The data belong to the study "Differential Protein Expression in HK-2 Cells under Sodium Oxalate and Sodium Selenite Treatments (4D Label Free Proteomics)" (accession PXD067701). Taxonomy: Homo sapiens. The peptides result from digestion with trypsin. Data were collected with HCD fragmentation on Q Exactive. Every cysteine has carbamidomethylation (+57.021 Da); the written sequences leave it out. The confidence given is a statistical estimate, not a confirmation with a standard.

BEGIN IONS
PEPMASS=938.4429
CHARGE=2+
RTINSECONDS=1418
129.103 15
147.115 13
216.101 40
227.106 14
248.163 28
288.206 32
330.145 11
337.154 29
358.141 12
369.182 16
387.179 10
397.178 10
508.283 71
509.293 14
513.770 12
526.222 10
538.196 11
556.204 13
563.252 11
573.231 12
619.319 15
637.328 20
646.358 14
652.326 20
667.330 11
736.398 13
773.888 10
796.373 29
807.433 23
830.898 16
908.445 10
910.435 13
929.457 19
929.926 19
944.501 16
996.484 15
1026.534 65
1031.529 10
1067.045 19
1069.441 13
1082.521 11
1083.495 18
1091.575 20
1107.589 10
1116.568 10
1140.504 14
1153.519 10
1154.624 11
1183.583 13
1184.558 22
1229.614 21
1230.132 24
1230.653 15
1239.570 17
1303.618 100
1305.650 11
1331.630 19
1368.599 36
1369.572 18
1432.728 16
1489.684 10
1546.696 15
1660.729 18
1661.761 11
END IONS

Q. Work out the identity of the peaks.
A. 129.103 [y1-H2O+]; 147.115 [y1+]; 216.101 [b2+]; 227.106 [int EP]; 248.163 [y2+]; 330.145 [b3+]; 358.141 [int NGGE]; 508.283 [y4+]; 526.222 [b10-H2O++]; 556.204 [b6-NH3+]; 573.231 [b6+]; 619.319 [y5-H2O+]; 637.328 [y5+]; 652.326 [y11++]; 667.330 [int PDFHAV]; 736.398 [y6+]; 807.433 [y7+]; 830.898 [y15++]; 929.926 [precursor-NH3++]; 944.501 [y8+]; 1069.441 [b10+]; 1091.575 [y9+]; 1140.504 [b11+]; 1239.570 [b12+]; 1368.599 [b13+]

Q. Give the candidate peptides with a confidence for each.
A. SQNGGEPDFHAVEPYTK [very strong, 99%]

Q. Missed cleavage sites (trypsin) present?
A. None.

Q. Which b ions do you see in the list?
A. b2, b3, b6, b10, b11, b12 and b13.